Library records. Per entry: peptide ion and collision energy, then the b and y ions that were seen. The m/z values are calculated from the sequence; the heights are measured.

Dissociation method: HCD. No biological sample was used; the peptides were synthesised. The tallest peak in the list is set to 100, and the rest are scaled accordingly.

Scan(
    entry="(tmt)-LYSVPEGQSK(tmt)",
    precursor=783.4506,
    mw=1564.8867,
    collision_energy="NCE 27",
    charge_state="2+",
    x=np.array([343.2543,376.2757,437.7452,463.3078,506.3176,591.3663,593.3496,648.3878,692.4180,777.4304,874.4832,918.5134,973.5516,975.5349,1060.5836,1103.5934,1223.6470]),
    intensity=np.array([35,9,5,8,20,3,29,18,66,5,100,7,8,2,12,3,15]),
    ann=["b1","y1","y6++","y2","b2","y3","b3","y4","b4","y5","y6","b6","y7","b7","y8","b8","y9"]
)

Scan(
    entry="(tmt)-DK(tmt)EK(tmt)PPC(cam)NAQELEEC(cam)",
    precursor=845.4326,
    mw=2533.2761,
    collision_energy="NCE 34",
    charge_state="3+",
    x=np.array([179.0485,308.0911,345.1971,351.7312,416.2525,437.1337,594.8814,643.4078,691.9341,702.4550,771.9495,828.9709,831.4976,864.4895,928.5188,993.0401,1049.5822,1114.1034,1178.6248,1188.7555]),
    intensity=np.array([100,11,16,2,7,1,51,12,1,4,14,47,16,37,47,66,13,9,3,11]),
    ann=["y1","y2","b1","b2++","b3++","y3","b4++","b5++","b6++","b2","b7++","b8++","b3","b9++","b10++","b11++","b12++","b13++","b14++","b4"]
)

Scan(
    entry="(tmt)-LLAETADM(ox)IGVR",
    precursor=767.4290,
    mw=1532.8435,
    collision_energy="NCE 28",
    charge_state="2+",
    x=np.array([343.2543,456.3383,591.3283,943.5298]),
    intensity=np.array([100,50,50,50]),
    ann=["b1","b2","y5","b7"]
)

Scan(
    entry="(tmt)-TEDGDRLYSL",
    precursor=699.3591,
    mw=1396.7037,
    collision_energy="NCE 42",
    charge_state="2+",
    x=np.array([132.1019,219.1339,331.2179,382.1973,452.2221,460.2605,495.2813,508.7641,575.2874,590.2958,632.3089,633.8118,651.3824,747.3358,823.4308,938.4578,1067.5004]),
    intensity=np.array([21,44,47,7,57,45,6,6,100,12,29,8,55,71,83,11,8]),
    ann=["y1","y2","b1","y3","b6++","b2","y4","b7++","b3","b8++","b4","b9++","y5","b5","y7","y8","y9"]
)

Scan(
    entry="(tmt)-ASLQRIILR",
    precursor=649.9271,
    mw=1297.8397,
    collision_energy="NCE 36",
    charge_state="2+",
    x=np.array([175.1190,288.2030,301.2073,388.2393,393.2452,401.2871,449.7872,456.3111,499.8271,501.3234,506.3293,514.3712,562.8713,670.4722,785.4831,798.5308,898.5671,998.6469,1011.6512,1124.7354]),
    intensity=np.array([100,8,17,9,13,6,6,2,4,11,17,9,23,3,8,3,3,7,12,57]),
    ann=["y1","y2","b1","b2","b5++","y3","b6++","y7++","y8++","b3","b7++","y4","b8++","y5","b5","y6","b6","y8","b7","b8"]
)